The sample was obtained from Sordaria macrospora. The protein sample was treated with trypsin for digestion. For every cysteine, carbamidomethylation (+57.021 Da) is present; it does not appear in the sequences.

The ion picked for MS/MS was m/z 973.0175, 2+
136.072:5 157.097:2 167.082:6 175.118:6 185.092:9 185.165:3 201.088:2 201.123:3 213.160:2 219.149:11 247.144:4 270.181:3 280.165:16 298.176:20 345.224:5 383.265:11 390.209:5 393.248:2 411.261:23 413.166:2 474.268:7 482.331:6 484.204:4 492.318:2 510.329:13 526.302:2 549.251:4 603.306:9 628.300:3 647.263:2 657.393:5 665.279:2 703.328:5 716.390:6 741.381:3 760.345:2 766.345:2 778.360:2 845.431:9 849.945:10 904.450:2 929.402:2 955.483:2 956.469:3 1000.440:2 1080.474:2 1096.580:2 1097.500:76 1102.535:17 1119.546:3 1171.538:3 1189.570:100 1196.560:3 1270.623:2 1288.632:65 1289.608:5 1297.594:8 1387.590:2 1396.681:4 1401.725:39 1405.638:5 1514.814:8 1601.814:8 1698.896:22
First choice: FVPSLLVSEQEIEEGLR, 0.99
Modified residues: none
Precursor error: +0.0 ppm
Matched intensity: 71%
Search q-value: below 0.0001
Protein: acetylornithine transaminase (SMACR_04149, A0A8S8ZNZ3)
Order not fixed by the main ion series: F1-V2, E9-Q10, G15-L16
Assigned peaks:
internal PS-CO 157.097
internal PS-H2O 167.082
y1 175.118
internal PS 185.092
internal LV-CO 185.165
internal SL 201.123
internal LV 213.160
a2 219.149
b2 247.144
internal PSL-H2O 280.165
internal PSL 298.176
y3 345.224
internal PSLL 411.261
y4 474.268
internal PSLLV 510.329
b5-H2O 526.302
y5 603.306
b6 657.393
y6 716.390
y7 845.431
y15 2+ 849.945
y8-H2O 955.483
y8-NH3 956.469
y9 1102.535
y10-H2O 1171.538
y10 1189.570
y11-H2O 1270.623
y11 1288.632
y12 1401.725
y13 1514.814
y14 1601.814
y15 1698.896